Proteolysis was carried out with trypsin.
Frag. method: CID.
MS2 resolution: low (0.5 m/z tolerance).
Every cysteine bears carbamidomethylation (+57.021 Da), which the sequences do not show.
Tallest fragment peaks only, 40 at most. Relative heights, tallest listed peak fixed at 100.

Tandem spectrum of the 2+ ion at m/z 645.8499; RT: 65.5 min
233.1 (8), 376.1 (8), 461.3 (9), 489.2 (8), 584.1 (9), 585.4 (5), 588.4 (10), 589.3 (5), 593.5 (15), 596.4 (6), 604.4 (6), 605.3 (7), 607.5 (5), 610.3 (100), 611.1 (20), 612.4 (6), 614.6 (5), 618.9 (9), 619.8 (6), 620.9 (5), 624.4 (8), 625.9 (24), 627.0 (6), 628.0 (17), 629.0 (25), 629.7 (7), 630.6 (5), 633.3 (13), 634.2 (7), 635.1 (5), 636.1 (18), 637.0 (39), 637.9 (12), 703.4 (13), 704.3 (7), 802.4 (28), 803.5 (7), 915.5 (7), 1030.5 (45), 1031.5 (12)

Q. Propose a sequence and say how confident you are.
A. FIDIVNEVVDK 99%

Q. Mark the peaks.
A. y6 = 703.4 | y7 = 802.4 | y8 = 915.5 | y9 = 1030.5 | b3 = 376.1 | b4 = 489.2 | b5 = 588.4 | a2 = 233.1 | a4 = 461.3 | p-H2O(2+) = 637.0 | y6+i = 704.3 | y7+i = 803.5 | y9+i = 1031.5

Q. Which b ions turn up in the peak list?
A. b3, b4 and b5.

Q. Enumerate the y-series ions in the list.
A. y6, y7, y8 and y9.

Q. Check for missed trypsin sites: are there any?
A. Zero missed sites.